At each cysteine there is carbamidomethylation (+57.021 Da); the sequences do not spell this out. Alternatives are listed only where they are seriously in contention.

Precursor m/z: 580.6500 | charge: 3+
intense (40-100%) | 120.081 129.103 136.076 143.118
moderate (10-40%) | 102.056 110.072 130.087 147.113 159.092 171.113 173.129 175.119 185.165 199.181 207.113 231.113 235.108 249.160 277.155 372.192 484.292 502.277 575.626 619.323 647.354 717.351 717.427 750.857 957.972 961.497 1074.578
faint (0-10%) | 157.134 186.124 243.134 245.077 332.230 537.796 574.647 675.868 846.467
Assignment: QFLLYLDESNALGKK selected as M+1 - probable, 90%
PTMs: none
Chemical formula: C80H127N19O24
Backbone bonds with an ion: 8 of 14
Protein's organism: Homo sapiens
Measured neutral mass: 1738.928 Da (M+1 peak)
Residues whose order the peaks leave open: Q1-L3, S9-L12, G13-K14
Peak annotations: Imm-E 102.056, Imm-F 120.081, y(1)-18 129.103, y(1)-17 130.087, Imm-Y 136.076, internal LG-28 143.118, y(1) 147.113, internal LG 171.113, internal GK 186.124, internal DE 245.077, internal LY-28 249.160, internal LY 277.155, y(3) 332.230, b(3)-17 372.192, b(4)-18 484.292, y(10)^2 537.796, p-17^3 574.647, y(11)^2 619.323, b(5)-18 647.354, y(12)^2 675.868, y(7) 717.427, y(8) 846.467, y(9) 961.497, y(10) 1074.578

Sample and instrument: Biological source: Homo sapiens. Sample details: strain: K562; material: cytoplasmic fraction; extract: total protein; method: nanoLC-MS/MS Q Exactive Plus, data-dependent. Proteins were proteolysed with trypsin. Method used for fragmentation: HCD.